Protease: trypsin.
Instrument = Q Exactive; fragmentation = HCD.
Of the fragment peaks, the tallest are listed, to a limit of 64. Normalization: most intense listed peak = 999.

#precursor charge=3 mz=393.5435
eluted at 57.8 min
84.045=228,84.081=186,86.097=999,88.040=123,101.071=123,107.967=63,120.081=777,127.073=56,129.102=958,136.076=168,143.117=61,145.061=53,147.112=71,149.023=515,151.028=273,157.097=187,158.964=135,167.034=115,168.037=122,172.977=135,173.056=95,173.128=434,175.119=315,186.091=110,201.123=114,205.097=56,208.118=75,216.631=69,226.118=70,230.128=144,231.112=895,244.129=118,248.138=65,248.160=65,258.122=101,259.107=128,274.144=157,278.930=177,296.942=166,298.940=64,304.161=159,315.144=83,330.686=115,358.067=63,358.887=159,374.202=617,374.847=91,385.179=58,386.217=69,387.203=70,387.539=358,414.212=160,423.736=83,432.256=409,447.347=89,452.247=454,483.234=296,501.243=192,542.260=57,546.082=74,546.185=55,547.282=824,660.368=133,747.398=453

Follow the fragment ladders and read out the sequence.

Given a precursor m/z of 393.5435 and a charge of 3+, the neutral mass equals 1177.609 Da.

Series: y; read from: C-terminus; start: water plus a proton (19.018):
y1 175.119: +156.101 = R
y2 304.161: +129.042 = E
y3 432.256: +128.095 = K
y4 547.282: +115.026 = D
y5 660.368: +113.086 = L/I
y6 747.398: +87.030 = S
Step from the last y ion to MH+: 431.22 = unidentified residues

Result: [gap 431.22]SLDKER, incomplete where a mass is shown. L is written for L/I.

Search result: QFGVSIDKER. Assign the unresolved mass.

QFGV weighs 431.217, for the gap of 431.22.
The whole peptide comes to 1177.609 Da, against 1177.609 measured.

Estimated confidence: almost certain, 99%
Annotated peaks: y1 175.119; y2 304.161; y3 432.256; y3²⁺ 216.631; y4 547.282; y4²⁺ 274.144; y5 660.368; y5²⁺ 330.686; y6 747.398; y6²⁺ 374.202; y7²⁺ 423.736; y8²⁺ 452.247; y3-NH3²⁺ 208.118; b2-H2O 258.122; b2-NH3 259.107; b3-H2O 315.144; b4-H2O 414.212; b5-H2O 501.243; a1 101.071; a2 248.138; parent-H2O³⁺ 387.539; GV-CO internal 129.102; GV internal 157.097; SI-CO internal 173.128; SI internal 201.123; FG internal 205.097; DK internal 244.129; immonium E-H2O 84.045; immonium K-NH3 84.081; immonium L/I 86.097; immonium D 88.040; immonium F 120.081